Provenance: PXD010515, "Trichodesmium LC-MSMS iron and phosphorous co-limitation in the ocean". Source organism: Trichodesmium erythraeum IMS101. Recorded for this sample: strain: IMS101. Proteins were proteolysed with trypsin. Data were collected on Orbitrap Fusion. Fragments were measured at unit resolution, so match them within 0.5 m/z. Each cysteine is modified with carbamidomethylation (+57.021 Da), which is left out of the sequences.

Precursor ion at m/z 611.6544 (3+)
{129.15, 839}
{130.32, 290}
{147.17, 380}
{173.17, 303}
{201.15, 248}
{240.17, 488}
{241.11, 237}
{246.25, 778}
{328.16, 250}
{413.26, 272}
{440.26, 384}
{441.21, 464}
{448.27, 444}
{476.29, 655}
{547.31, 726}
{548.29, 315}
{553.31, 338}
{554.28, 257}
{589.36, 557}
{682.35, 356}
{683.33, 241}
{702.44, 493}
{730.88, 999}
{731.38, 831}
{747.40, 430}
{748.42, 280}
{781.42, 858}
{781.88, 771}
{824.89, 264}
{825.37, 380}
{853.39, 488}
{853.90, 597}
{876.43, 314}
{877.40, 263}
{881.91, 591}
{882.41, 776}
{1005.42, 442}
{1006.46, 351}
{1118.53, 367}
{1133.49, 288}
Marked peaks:
147.17 y1 +K
246.25 y2 +V
448.27 y4 +SD
547.31 y5 +V
747.40 y7 +SI
876.43 y8 +E
1005.42 y9 +E
1133.49 y10 +K
853.39 y15^2+
129.15 y1-18
328.16 b3-17
440.26 b4-18
441.21 b4-17
553.31 b5-18
682.35 b6-18
548.29 y5 M+1
1006.46 y9 M+1
Plausible peptides:
#1 QESLIEKEESIVSDVK | confident
Modifications: none; Elemental formula: C78H133N19O31; Precursor mass error: -0.1 ppm; Matched intensity: 41%; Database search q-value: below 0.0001; Protein's organism: Trichodesmium erythraeum; Precursor neutral mass: 1831.941 Da